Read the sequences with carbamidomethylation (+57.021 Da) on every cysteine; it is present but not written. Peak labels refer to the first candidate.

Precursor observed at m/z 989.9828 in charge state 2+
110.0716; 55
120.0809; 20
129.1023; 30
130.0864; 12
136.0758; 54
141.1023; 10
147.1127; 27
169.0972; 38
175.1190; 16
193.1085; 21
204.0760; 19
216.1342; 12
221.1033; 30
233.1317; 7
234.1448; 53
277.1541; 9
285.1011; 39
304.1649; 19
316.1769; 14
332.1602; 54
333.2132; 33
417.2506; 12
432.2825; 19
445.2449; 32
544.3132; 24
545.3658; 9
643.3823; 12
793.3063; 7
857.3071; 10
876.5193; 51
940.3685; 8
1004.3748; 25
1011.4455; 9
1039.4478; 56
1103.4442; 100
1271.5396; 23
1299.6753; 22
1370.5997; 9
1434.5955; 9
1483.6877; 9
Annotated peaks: 147.11 (y1), 234.14 (y2), 333.21 (y3), 432.28 (y4), 545.37 (y5), 876.52 (y8), 285.10 (b2), 857.31 (b7), 1004.37 (b8), 1103.44 (b9), 1271.54 (b11), 1434.60 (b12), 129.10 (y1-H2O), 130.09 (y1-NH3), 216.13 (y2-H2O), 221.10 (b2-CH4SO), 793.31 (b7-CH4SO), 1039.45 (b9-CH4SO), 1370.60 (b12-CH4SO), 1483.69 (b13-CH4SO), 141.10 (internal PA-CO), 169.10 (internal PA), 277.15 (internal YL), 332.16 (internal PAY), 445.24 (internal PAYL), 544.31 (internal PAYLV), 643.38 (internal PAYLVV), 110.07 (H immonium), 120.08 (F immonium), 136.08 (Y immonium)
Rank 1: HM(ox)LNDDDFVPAYLVVSK - 0.99
PTMs: oxidation on M2
Molecular formula: C89H135N21O28S
Monoisotopic mass: 1977.9506 Da
Mass error: +0.2 ppm
Explained intensity: 86%
Bonds covered: 10 of 16
Neutral mass: 1977.951 Da
Order taken from the database: H1-M2, L3-D7, P10-A11

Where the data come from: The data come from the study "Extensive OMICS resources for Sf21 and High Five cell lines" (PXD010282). Species in the dataset: Spodoptera frugiperda and Trichoplusia ni. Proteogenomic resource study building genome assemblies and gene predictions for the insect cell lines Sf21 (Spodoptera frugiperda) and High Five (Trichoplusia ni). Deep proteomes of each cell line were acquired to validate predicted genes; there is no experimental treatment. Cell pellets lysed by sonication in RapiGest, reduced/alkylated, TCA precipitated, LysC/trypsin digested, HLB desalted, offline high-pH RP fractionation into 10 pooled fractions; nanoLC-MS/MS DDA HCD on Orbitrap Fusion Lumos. Sample conditions: strain: Sf21; material: cells; extract: tryptic peptides, high pH reversed-phase prefractionated; method: MaxQuant Andromeda peak list, HCD FTMS. Enzyme: trypsin. Peaks come from MaxQuant's processed lists, in which most multiply charged fragments are given as 1+.